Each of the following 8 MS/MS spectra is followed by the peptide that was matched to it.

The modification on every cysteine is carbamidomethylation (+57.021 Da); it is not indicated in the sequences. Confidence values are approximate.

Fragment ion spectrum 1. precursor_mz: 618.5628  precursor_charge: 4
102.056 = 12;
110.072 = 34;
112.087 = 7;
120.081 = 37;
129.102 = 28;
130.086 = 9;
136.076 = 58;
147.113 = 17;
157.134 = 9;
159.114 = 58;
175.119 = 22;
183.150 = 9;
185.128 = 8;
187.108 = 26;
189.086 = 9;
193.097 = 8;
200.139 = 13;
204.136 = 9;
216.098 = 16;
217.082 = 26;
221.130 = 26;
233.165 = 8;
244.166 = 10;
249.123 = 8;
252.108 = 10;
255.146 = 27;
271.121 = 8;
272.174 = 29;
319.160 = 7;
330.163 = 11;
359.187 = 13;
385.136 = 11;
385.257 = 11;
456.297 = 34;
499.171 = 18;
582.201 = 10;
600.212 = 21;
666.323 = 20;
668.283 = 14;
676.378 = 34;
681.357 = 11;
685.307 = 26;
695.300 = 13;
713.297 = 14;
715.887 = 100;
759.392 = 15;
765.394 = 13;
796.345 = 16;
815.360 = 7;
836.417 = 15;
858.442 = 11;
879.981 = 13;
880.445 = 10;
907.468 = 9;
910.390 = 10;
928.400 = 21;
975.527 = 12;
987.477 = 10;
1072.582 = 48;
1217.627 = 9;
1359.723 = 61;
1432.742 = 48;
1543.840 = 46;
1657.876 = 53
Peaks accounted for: y1 +R = 175.119; y2 +P = 272.174; y3 +L = 385.257; y4 +A = 456.297; y6 +GY = 676.378; y9 +GLE = 975.527; y10 +P = 1072.582; y12 +MR = 1359.723; y13^2+ +A = 715.887; y14 +I = 1543.840; y15 +N = 1657.876; y16^2+ +T = 879.981; b3 +SCH = 385.136; b4 +N = 499.171; b5 +T = 600.212; b6 +L = 713.297; b8 +TN = 928.400; y2-NH3 = 255.146; b5-H2O = 582.201; b6-H2O = 695.300; b7-H2O = 796.345; b8-H2O = 910.390; a6 = 685.307; internal IA-CO = 157.134; internal IA = 185.128; internal NT = 216.098; internal HN = 252.108; internal AMR = 359.187; imm. E = 102.056; imm. H = 110.072; imm. R-NH3 = 112.087; imm. Y = 136.076
Likeliest peptide: SCHNTLTNIAMRPGLEGYALPR (0.99)
Explained intensity: 61%
Protein: DNA replication licensing factor MCM5 (Mcm5, A0ABK0M285)
Residues: 174-195
Precursor neutral mass: 2470.222 Da

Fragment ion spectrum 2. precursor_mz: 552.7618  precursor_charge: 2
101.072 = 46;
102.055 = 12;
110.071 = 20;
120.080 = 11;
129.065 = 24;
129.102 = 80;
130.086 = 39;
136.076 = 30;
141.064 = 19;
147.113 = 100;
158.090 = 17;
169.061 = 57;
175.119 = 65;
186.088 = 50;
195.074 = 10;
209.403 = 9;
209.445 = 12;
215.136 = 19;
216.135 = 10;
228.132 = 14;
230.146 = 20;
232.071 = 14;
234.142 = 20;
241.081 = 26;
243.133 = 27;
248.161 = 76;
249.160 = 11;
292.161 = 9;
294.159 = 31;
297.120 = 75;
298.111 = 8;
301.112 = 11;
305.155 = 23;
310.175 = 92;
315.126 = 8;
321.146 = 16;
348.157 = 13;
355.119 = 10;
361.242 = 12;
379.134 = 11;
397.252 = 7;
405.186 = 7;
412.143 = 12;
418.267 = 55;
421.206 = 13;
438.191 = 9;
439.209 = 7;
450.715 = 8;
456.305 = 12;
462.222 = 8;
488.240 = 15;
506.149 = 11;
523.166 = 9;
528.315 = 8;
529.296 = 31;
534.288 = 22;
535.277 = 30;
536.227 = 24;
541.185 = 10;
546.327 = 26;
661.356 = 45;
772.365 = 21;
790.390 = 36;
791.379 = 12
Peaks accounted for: y1 +K = 147.113; y2 +T = 248.161; y3 +L = 361.242; y4 +G = 418.267; y5 +Q = 546.327; y6 +D = 661.356; y7 +E = 790.390; y9^2+ +GQ = 488.240; b3 +EGQ = 315.126; y1-H2O = 129.102; y1-NH3 = 130.086; y2-H2O = 230.146; y5-H2O = 528.315; y5-NH3 = 529.296; b2-H2O = 169.061; b3-H2O = 297.120; b5-H2O = 541.185; a1 = 102.055; internal DQG = 301.112; imm. Q = 101.072
Likeliest peptide: EGQEDQGLTK (0.99)
Explained intensity: 48%
Precursor neutral mass: 1103.509 Da

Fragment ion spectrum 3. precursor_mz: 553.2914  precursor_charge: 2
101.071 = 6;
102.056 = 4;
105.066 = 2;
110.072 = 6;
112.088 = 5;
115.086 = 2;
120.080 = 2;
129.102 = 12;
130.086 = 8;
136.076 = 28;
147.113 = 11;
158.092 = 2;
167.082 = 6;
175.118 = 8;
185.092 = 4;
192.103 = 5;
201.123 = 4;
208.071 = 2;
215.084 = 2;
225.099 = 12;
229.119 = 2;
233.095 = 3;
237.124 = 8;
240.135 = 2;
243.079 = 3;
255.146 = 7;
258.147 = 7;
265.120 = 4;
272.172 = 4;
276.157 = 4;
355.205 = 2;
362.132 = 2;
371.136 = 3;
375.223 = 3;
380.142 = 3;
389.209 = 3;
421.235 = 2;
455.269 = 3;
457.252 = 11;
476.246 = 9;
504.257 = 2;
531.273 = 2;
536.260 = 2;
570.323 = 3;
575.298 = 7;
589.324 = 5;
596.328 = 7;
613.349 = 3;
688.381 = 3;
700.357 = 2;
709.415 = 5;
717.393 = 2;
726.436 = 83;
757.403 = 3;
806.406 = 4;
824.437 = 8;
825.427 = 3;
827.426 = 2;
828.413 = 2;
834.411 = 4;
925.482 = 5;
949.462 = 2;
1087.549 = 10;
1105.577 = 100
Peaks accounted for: y1 +R = 175.118; y2 +P = 272.172; y4 +GQ = 457.252; y5 +R = 613.349; y6 +I = 726.436; y7^2+ +D = 421.235; b2 +YT = 265.120; b3 +D = 380.142; b7 = 834.411; y1-NH3 = 158.092; y2-NH3 = 255.146; y5-NH3 = 596.328; y6-NH3 = 709.415; y6-NH3^2+ = 355.205; y7-NH3 = 824.437; y8-NH3 = 925.482; b3-H2O = 362.132; a2 = 237.124; p = 1105.577; internal DI-CO = 201.123; internal DI = 229.119; internal IRGQ = 455.269; imm. Q = 101.071; imm. R-NH3 = 112.088; imm. Y = 136.076
Likeliest peptide: YTDIRGQPR (0.99)
Explained intensity: 65%
Protein: T-complex protein 1 subunit alpha (Tcp1, P28480)
Residues: 181-189
Precursor neutral mass: 1104.568 Da

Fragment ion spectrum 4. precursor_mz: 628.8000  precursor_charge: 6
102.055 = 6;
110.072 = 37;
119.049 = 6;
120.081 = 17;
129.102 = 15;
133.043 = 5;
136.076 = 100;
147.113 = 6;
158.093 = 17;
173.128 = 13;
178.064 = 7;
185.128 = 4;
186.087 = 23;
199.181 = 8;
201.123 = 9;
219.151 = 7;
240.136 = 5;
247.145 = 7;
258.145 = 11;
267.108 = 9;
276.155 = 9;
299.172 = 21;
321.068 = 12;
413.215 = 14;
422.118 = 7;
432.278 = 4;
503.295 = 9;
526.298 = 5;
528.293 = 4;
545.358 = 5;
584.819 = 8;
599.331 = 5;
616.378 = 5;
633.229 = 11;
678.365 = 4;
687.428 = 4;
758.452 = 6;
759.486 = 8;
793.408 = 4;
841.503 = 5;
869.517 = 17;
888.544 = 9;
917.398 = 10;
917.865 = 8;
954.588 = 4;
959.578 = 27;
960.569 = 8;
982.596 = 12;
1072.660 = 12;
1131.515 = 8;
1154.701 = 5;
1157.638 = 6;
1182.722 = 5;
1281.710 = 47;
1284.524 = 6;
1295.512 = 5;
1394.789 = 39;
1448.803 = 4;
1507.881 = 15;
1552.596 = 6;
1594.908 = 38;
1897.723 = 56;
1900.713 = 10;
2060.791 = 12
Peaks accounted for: y1 +K = 147.113; y2 +E = 276.155; y3 +H = 413.215; y4 +L = 526.298; y9^2+ = 584.819; y10 +L = 1281.710; y11 +I = 1394.789; y12 +L = 1507.881; y12^3+ = 503.295; y13 +S = 1594.908; b2 +CC = 321.068; b3 +T = 422.118; b10 = 1295.512; b12 +PC = 1552.596; b15 +TED = 1897.723; b16 +Y = 2060.791; y1-H2O = 129.102; y2-H2O = 258.145; a1 = 133.043; internal LS-CO = 173.128; internal LS = 201.123; internal HE = 267.108; imm. E = 102.055; imm. H = 110.072; imm. Y = 136.076
Likeliest peptide: CCTKPESERM[Oxidation]PCTEDYLSLILNRLCVLHEK (0.99)
Explained intensity: 59%
Protein: Albumin (ALB, P02769)
Residues: 460-489
Precursor neutral mass: 3766.756 Da

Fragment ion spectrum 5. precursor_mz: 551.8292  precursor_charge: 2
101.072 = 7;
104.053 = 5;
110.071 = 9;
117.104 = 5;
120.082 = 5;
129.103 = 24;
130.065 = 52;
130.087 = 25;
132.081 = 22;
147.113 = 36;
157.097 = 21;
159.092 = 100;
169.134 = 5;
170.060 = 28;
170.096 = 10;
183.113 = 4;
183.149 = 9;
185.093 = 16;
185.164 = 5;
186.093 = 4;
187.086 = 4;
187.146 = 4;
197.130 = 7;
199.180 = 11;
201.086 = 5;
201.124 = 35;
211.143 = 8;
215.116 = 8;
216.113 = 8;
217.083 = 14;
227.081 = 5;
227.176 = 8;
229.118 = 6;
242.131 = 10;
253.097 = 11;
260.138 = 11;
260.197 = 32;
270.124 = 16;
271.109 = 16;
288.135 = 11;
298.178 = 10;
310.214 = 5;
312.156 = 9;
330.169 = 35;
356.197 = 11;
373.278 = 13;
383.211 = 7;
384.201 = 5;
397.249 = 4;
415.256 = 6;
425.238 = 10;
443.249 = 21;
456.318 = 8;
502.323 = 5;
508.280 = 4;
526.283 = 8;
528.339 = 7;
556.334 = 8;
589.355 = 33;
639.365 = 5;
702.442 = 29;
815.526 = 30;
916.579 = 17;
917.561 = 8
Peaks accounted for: y1 +K = 147.113; y2 +L = 260.197; y3 +L = 373.278; y4 +E = 502.323; y5 +S = 589.355; y6 +I = 702.442; y7 +I = 815.526; y8 +T = 916.579; b2 +WT = 288.135; y1-H2O = 129.103; y1-NH3 = 130.087; b2-H2O = 270.124; b3-H2O = 383.211; a2 = 260.138; internal ISE-H2O = 312.156; internal ISE = 330.169; internal TIIS = 415.256; internal IISE = 443.249; imm. W = 159.092
Likeliest peptide: WTIISELLK (0.99)
Explained intensity: 50%
Protein: NADH-ubiquinone oxidoreductase chain 2 (ND2, Q06QH5)
Residues: 264-272
Precursor neutral mass: 1101.644 Da

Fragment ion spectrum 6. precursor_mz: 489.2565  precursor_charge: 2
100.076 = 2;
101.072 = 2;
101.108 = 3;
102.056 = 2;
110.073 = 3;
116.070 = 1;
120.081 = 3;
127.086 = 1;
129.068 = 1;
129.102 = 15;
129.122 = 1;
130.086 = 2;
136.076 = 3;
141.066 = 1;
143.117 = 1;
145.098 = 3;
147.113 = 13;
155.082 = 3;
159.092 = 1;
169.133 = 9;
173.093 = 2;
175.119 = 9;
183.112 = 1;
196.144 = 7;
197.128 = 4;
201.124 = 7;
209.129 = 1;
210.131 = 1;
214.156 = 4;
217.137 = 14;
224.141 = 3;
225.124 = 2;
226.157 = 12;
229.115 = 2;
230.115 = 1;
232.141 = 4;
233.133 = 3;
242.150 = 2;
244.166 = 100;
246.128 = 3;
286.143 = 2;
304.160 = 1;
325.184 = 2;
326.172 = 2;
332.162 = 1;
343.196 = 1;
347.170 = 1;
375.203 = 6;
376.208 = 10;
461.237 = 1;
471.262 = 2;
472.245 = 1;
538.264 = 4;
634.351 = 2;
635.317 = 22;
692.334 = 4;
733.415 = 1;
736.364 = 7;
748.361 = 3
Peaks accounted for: y1 +R = 175.119; y2 +E = 304.160; y3 +A = 375.203; y4 +Y = 538.264; y5 +P = 635.317; b3 +TLQ = 343.196; b2-H2O = 197.128; b3-H2O = 325.184; b3-NH3 = 326.172; imm. Q = 101.072; imm. E = 102.056; imm. Y = 136.076
Likeliest peptide: TLQPYAER (0.90)
Explained intensity: 18%
Precursor neutral mass: 976.498 Da

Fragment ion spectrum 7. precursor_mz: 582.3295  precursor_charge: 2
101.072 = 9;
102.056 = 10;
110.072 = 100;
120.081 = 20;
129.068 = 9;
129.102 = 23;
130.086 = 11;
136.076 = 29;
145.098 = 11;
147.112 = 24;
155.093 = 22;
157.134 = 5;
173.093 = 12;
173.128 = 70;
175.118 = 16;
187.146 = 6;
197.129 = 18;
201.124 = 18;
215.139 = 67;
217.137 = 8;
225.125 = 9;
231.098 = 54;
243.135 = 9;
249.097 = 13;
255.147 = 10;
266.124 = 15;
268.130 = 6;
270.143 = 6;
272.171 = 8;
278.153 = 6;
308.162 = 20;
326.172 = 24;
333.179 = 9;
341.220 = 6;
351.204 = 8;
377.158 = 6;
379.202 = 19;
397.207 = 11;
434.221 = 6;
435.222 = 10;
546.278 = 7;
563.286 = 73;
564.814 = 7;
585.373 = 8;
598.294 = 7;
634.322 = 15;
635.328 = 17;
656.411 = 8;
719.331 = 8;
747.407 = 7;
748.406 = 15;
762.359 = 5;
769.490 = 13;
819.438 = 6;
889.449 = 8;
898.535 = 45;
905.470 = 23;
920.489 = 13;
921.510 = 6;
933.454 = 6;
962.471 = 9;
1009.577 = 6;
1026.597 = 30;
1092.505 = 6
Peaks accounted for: y1 +R = 175.118; y2 +P = 272.171; y5 +SLL = 585.373; y6 +A = 656.411; y7 +L = 769.490; y8 +E = 898.535; y9 +Q = 1026.597; b2 +HQ = 266.124; y2-NH3 = 255.147; y9-NH3 = 1009.577; b2-NH3 = 249.097; b3-H2O = 377.158; imm. Q = 101.072; imm. E = 102.056; imm. H = 110.072
Likeliest peptide: HQELASLLPR (0.99)
Explained intensity: 27%
Precursor neutral mass: 1162.644 Da

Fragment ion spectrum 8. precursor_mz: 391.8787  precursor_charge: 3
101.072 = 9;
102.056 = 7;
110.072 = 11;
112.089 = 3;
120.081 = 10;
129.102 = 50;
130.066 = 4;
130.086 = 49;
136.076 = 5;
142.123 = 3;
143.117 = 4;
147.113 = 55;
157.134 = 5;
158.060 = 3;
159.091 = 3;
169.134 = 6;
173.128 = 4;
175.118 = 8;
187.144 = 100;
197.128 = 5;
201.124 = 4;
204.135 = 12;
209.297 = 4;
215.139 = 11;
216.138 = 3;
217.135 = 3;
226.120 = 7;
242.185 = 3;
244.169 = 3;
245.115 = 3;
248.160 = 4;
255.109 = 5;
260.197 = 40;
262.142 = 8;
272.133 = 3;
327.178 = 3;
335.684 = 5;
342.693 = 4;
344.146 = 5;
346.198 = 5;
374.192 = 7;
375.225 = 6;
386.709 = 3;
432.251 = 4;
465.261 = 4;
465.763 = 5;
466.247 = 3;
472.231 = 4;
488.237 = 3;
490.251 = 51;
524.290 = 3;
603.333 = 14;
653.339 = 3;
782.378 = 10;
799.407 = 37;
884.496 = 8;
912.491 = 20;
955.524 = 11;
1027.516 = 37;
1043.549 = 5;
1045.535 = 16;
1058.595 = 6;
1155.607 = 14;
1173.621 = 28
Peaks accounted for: y1 +K = 147.113; y2 +D = 262.142; y3 +I = 375.225; y8 = 1058.595; b2 +DR = 272.133; b5^2+ +IRE = 335.684; b6 +E = 799.407; b7 +I = 912.491; b8 +D = 1027.516; y1-H2O = 129.102; y1-NH3 = 130.086; y2-NH3 = 245.115; b2-NH3 = 255.109; b4-NH3 = 524.290; b5-NH3 = 653.339; b6-NH3 = 782.378; a7 = 884.496; p = 1173.621; imm. E = 102.056; imm. R-NH3 = 112.089
Likeliest peptide: DRIREEIDK (0.99)
Explained intensity: 44%
Precursor neutral mass: 1172.614 Da

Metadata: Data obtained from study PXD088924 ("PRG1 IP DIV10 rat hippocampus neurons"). The analysed material came from Rattus norvegicus. For digestion, trypsin was used. Mass spectrometer: Q Exactive HF-X. Note that fragments of known charge are reported as if singly charged.